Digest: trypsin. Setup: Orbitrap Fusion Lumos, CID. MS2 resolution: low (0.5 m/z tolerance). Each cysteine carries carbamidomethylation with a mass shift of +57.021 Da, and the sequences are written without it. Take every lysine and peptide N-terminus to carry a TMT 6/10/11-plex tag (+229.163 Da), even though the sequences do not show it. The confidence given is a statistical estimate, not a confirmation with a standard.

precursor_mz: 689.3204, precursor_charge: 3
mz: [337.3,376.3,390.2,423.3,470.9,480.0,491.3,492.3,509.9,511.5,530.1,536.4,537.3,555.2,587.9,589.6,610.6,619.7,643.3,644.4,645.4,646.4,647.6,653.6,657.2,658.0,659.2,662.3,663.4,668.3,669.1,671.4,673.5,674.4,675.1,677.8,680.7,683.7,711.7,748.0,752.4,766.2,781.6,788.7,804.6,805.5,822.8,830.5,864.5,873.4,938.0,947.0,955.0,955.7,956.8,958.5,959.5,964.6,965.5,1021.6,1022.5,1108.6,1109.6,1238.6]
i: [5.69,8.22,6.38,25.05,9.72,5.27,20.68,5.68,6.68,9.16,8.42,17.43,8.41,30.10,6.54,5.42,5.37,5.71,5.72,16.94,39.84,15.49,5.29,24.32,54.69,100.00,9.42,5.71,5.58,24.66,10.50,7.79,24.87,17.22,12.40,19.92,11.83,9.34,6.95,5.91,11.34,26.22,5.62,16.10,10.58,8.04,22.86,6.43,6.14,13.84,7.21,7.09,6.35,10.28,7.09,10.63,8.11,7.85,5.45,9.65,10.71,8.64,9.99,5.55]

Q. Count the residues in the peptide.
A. 16 residues in total.

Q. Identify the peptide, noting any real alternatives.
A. CTPGPSESGCMHITFR
Probability: 0.99
Could also be: none found

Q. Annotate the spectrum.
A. 337.3 [y(5)++], 390.2 [b(1)], 423.3 [y(3)], 491.3 [b(2)], 492.3 [b(2) 13C], 511.5 [y(8)++], 536.4 [y(4)], 537.3 [y(4) 13C], 555.2 [y(9)++], 645.4 [b(4)], 646.4 [b(4) 13C], 673.5 [y(5)], 683.7 [precursor-H2O+++], 766.2 [b(12)++], 788.7 [y(14)++], 804.6 [y(6)], 822.8 [b(13)++], 958.5 [b(7)], 959.5 [b(7) 13C], 964.6 [y(7)], 965.5 [y(7) 13C], 1021.6 [y(8)], 1108.6 [y(9)]

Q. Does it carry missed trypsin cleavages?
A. No site was missed.

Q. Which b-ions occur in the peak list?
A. b1, b2, b4, b7, b12 and b13.